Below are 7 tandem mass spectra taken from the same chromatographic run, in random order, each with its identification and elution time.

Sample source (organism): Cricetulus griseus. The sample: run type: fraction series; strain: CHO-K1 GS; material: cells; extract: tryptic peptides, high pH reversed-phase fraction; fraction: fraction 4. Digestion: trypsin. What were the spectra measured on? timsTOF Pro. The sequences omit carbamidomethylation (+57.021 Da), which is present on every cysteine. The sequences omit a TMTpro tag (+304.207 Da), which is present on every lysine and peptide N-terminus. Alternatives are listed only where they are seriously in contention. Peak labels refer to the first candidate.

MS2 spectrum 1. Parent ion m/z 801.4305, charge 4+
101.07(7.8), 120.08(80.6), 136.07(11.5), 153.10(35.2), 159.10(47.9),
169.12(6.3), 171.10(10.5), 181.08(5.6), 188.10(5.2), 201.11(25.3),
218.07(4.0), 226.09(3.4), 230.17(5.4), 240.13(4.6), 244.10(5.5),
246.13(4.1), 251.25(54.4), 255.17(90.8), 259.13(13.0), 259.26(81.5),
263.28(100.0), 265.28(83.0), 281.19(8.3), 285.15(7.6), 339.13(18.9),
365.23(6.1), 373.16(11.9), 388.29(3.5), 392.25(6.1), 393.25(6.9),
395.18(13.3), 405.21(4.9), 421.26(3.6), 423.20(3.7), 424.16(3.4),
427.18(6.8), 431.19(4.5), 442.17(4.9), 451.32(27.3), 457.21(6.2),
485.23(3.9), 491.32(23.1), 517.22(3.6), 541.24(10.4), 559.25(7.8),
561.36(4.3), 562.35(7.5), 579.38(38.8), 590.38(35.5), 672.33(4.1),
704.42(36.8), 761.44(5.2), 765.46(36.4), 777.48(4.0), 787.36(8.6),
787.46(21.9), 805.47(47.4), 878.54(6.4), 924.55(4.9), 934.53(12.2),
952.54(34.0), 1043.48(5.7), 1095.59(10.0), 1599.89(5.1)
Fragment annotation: [(451.32, "y1 +K"), (579.38, "y2 +Q"), (765.46, "y3 +W"), (878.54, "y4 +L"), (1095.59, "y6 +GC"), (392.25, "b1 +S"), (491.32, "b2 +V"), (590.38, "b3 +V"), (704.42, "b4 +N"), (805.47, "b5 +T"), (952.54, "b6 +F"), (561.36, "y2-H2O"), (562.35, "y2-NH3"), (787.46, "b5-H2O"), (934.53, "b6-H2O"), (777.48, "a5"), (924.55, "a6"), (485.23, "internal-LDQQ"), (559.25, "internal-PMGSSV"), (101.07, "Imm-Q"), (120.08, "Imm-F")]
Potential peptides: {"SVVNTFPMGSSVLDQQLGCLWQK": "99%"}
RT: 168.4 min

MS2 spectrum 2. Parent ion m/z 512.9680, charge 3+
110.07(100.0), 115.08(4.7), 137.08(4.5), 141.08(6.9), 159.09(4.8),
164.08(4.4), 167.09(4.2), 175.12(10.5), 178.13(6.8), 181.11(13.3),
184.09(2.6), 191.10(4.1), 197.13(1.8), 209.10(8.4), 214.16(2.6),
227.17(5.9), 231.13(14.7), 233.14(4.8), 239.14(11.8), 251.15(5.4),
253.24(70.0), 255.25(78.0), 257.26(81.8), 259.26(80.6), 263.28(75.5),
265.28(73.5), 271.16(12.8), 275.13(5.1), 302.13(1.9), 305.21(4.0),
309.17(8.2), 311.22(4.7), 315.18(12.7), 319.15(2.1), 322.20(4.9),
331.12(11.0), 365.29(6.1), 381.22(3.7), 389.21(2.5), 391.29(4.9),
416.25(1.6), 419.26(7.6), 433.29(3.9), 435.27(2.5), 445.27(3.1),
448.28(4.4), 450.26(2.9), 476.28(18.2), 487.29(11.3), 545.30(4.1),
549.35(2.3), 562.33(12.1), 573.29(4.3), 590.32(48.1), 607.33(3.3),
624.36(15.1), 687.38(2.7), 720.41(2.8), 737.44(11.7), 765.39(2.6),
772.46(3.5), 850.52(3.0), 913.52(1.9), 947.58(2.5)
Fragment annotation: [(175.12, "y1 +R"), (487.29, "y4 +AQL"), (624.36, "y5 +H"), (737.44, "y6 +L"), (850.52, "y7 +L"), (947.58, "y8 +P"), (419.26, "b1 +N"), (476.28, "b2 +G"), (590.32, "b3 +N"), (687.38, "b4 +P"), (607.33, "y5-NH3"), (720.41, "y6-NH3"), (573.29, "b3-NH3"), (448.28, "a2"), (562.33, "a3"), (435.27, "internal-LLHA"), (110.07, "Imm-H"), (305.21, "intact tag")]
Potential peptides: {"NGNPLLHAQLR": "99%"}
RT: 72.7 min

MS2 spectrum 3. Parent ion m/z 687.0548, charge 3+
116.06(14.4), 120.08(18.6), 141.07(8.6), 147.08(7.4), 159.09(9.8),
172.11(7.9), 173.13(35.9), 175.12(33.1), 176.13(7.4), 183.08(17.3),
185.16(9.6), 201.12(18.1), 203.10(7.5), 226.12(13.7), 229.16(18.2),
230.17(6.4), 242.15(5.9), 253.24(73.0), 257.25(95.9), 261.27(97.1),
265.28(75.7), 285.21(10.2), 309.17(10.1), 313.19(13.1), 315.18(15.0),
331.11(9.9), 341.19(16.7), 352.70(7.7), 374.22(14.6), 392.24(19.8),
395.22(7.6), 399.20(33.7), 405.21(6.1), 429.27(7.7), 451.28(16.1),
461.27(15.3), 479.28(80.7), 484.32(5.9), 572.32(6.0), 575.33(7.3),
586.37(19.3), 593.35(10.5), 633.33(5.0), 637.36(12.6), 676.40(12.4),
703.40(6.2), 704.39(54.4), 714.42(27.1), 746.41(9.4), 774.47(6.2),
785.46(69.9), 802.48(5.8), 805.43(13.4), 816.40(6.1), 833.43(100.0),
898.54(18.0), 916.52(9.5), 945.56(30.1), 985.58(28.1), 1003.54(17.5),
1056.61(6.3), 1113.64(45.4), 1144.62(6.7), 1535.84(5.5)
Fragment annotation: [(175.12, "y1 +R"), (374.22, "y3 +AQ"), (586.37, "y5 +LV"), (714.42, "y6 +Q"), (785.46, "y7 +A"), (898.54, "y8 +L"), (985.58, "y9 +S"), (1056.61, "y10 +A"), (1113.64, "y11 +G"), (392.24, "b1 +S"), (479.28, "b2 +S"), (704.39, "b4 +PQ"), (833.43, "b5 +E"), (1003.54, "b7 +LG"), (461.27, "b2-H2O"), (816.40, "b5-NH3"), (451.28, "a2"), (676.40, "a4"), (805.43, "a5"), (313.19, "internal-LAQ")]
Potential peptides: {"SSPQELGASLAQLVAQR": "99%"}
RT: 143.8 min

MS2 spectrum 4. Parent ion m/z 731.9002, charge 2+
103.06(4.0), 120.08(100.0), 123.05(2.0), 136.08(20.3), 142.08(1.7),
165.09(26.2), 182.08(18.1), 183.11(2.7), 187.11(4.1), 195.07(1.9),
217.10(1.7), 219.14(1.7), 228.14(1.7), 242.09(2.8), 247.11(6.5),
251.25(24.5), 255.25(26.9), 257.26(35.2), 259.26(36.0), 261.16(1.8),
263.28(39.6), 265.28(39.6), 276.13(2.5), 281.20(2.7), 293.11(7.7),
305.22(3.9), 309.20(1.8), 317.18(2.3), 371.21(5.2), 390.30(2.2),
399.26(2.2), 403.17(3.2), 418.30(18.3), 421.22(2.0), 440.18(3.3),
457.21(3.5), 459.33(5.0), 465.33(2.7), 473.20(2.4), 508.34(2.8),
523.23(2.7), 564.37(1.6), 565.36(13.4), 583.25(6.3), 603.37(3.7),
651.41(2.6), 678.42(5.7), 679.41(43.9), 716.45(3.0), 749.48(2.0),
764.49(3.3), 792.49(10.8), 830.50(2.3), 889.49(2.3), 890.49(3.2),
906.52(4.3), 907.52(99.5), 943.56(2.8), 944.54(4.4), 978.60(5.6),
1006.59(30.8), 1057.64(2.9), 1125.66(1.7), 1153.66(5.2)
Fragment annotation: [(182.08, "y1 +Y"), (457.21, "y3 +FQ"), (418.30, "b1 +L"), (565.36, "b2 +F"), (679.41, "b3 +N"), (792.49, "b4 +L"), (907.52, "b5 +D"), (1006.59, "b6 +V"), (1153.66, "b7 +F"), (293.11, "y2-NH3"), (440.18, "y3-NH3"), (889.49, "b5-H2O"), (890.49, "b5-NH3"), (390.30, "a1"), (651.41, "a3"), (764.49, "a4"), (978.60, "a6"), (1125.66, "a7"), (228.14, "internal-NL"), (276.13, "internal-FQ"), (120.08, "Imm-F"), (136.08, "Imm-Y")]
Potential peptides: {"LFNLDVFQY": "99%"}
RT: 173.5 min

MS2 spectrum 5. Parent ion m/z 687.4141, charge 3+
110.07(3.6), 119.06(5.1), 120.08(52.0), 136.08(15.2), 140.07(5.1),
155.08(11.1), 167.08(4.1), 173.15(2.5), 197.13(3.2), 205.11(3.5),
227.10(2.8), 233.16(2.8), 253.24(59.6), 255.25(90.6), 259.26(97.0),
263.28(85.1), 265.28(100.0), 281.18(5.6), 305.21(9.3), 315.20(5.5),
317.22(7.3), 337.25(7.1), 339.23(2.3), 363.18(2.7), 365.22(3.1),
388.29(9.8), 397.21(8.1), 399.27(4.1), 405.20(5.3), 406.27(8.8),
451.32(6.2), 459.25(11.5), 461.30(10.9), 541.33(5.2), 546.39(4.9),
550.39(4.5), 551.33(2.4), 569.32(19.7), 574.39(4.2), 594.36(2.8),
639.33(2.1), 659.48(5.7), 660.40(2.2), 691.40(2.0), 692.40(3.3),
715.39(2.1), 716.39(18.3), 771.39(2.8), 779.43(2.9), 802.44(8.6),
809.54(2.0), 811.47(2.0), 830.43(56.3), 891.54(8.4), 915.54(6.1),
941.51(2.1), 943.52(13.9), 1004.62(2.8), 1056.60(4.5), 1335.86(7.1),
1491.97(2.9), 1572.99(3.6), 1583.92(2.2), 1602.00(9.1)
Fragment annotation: [(459.25, "y4"), (891.54, "y5 +K"), (1004.62, "y6 +I"), (569.32, "b2 +TY"), (716.39, "b3 +F"), (830.43, "b4 +N"), (943.52, "b5 +I"), (1056.60, "b6 +L"), (1602.00, "b8 +IK"), (541.33, "a2"), (802.44, "a4"), (659.48, "internal-LIK"), (120.08, "Imm-F"), (136.08, "Imm-Y")]
Potential peptides: {"TYFNILIKPETL": "99%"}
RT: 161.1 min

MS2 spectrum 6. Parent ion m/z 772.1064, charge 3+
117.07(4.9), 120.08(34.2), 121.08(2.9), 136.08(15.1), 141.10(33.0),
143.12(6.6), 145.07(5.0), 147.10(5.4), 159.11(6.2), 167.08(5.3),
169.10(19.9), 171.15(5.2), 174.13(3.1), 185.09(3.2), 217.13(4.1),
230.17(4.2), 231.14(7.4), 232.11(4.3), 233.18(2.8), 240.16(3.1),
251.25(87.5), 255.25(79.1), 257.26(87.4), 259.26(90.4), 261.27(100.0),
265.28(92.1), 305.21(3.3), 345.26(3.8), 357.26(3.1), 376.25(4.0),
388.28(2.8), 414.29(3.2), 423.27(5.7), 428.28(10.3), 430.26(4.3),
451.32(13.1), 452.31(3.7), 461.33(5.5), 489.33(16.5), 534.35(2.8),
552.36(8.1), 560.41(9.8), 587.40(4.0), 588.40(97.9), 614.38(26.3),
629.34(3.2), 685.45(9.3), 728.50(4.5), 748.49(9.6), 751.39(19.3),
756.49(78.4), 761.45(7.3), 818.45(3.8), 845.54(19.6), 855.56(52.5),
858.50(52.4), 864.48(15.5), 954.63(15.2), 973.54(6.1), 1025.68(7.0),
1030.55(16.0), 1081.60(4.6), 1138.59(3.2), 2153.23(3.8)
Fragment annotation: [(451.32, "y1 +K"), (614.38, "y2 +Y"), (761.45, "y3 +F"), (858.50, "y4 +P"), (973.54, "y5 +D"), (1030.55, "y6 +G"), (376.25, "b1 +A"), (489.33, "b2 +L"), (588.40, "b3 +V"), (685.45, "b4 +P"), (756.49, "b5 +A"), (855.56, "b6 +V"), (954.63, "b7 +V"), (1025.68, "b8 +A"), (461.33, "a2"), (560.41, "a3"), (728.50, "a5"), (120.08, "Imm-F"), (136.08, "Imm-Y")]
Potential peptides: {"ALVPAVVACVGDPFYK": "99%"}
RT: 160.6 min

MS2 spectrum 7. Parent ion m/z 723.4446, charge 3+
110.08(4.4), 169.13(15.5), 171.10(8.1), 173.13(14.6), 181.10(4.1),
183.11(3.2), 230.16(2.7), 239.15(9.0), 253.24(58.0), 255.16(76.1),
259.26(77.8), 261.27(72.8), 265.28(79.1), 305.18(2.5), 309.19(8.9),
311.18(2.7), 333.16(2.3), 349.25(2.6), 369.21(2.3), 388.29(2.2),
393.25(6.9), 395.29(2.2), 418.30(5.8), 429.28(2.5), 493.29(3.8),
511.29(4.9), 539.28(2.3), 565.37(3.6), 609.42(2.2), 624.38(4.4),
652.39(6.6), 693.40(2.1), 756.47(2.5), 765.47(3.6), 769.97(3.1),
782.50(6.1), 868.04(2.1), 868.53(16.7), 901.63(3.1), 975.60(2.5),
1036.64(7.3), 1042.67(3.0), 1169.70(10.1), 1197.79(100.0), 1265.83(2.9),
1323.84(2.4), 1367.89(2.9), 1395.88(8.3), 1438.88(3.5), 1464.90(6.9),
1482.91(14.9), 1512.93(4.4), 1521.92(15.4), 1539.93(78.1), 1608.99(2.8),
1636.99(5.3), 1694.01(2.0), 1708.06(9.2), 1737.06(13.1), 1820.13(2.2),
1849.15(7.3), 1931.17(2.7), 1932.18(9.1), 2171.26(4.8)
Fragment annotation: [(418.30, "b1 +L"), (565.37, "b2 +F"), (652.39, "b3 +S"), (1197.79, "b5 +LK"), (1395.88, "b7 +PT"), (1482.91, "b8 +S"), (1539.93, "b9 +G"), (1636.99, "b10 +P"), (868.53, "b11 2+ +V"), (1849.15, "b12 +L"), (975.60, "b13 2+ +T"), (1464.90, "b8-H2O"), (1521.92, "b9-H2O"), (1932.18, "b13-H2O"), (1367.89, "a7"), (1608.99, "a10"), (539.28, "internal-PTSGPV")]
Potential peptides: {"LFSLKPTSGPVLTVT": "99%"}
RT: 151.8 min